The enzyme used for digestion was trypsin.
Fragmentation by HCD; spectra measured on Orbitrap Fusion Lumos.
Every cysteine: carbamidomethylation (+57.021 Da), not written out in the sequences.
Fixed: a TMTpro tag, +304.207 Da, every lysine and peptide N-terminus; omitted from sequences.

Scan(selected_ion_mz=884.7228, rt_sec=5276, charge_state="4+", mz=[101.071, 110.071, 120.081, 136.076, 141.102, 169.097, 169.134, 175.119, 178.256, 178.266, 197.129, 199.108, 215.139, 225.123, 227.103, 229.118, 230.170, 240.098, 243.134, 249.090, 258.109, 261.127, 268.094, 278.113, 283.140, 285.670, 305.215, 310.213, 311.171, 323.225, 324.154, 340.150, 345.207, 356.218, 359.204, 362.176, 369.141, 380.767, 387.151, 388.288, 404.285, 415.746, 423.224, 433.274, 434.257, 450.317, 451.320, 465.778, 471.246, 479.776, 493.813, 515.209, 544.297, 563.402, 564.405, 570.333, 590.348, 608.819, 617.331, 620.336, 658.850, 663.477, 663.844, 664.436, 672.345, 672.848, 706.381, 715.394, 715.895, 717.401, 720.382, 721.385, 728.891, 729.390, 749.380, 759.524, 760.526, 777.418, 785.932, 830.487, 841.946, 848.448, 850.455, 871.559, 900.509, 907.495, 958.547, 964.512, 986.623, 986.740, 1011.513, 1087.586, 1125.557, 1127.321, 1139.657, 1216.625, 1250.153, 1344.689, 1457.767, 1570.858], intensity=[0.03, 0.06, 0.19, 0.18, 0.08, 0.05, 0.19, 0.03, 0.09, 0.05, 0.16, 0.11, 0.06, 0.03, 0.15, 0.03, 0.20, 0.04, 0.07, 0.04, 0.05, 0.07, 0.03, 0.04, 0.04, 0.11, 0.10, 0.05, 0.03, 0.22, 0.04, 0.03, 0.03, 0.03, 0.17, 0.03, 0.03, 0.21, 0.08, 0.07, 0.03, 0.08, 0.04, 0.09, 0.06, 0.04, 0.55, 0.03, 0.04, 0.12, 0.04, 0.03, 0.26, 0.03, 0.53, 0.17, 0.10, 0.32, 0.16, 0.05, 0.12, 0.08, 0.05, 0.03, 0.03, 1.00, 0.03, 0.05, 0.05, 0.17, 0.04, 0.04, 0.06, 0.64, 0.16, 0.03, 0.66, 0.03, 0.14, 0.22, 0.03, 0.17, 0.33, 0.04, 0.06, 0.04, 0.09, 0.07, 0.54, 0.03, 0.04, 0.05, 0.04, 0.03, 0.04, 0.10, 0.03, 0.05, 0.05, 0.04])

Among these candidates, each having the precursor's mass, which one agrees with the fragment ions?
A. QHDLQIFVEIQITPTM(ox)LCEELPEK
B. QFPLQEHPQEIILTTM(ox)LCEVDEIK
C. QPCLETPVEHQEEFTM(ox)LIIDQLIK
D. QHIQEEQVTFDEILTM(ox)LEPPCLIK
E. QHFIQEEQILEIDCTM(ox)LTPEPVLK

Answer: E

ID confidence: 99%
What each peak is:
m/z 672.848: b8^2
m/z 760.526: y4
m/z 729.390: b9^2
m/z 451.320: y1
m/z 986.623: y6
m/z 564.405: y2
m/z 850.455: b11^2
m/z 608.819: b7^2
m/z 544.297: b6^2
m/z 830.487: b4
m/z 380.767: y4^2
m/z 120.081: imm(F)
m/z 169.134: int(PV-CO)
m/z 717.401: b3
m/z 570.333: b2
m/z 359.204: b3^2
m/z 197.129: int(PV)
m/z 227.103: int(PE)
m/z 785.932: b10^2
m/z 479.776: b5^2
m/z 285.670: b2^2
m/z 199.108: int(TP)
m/z 305.215: tag ion
m/z 1216.625: b7
m/z 433.274: b1
m/z 958.547: b5
m/z 387.151: int(QEE)
m/z 415.746: b4^2
m/z 663.477: y3
m/z 243.134: int(LE)
m/z 261.127: int(M(ox)L)
m/z 964.512: b13^2
m/z 110.071: imm(H)
m/z 215.139: int(LT)
m/z 1344.689: b8
m/z 663.844: b8-H2O^2
m/z 1087.586: b6
m/z 310.213: int(PVL)
m/z 1457.767: b9
m/z 258.109: int(QE)
m/z 324.154: int(PEP)
m/z 240.098: int(QE-H2O)
m/z 471.246: int(LEID)
m/z 1570.858: b10
m/z 423.224: int(PEPV)
m/z 249.090: int(TM(ox))
m/z 493.813: y6^2
m/z 871.559: y5-H2O
m/z 720.382: b9-H2O^2
m/z 362.176: int(TM(ox)L)
m/z 841.946: b11-NH3^2
m/z 225.123: int(LE-H2O)
m/z 515.209: int(QEEQ)
m/z 369.141: int(QEE-H2O)
m/z 356.218: int(ILE)
m/z 229.118: int(ID)
m/z 777.418: b10-NH3^2
m/z 101.071: imm(Q)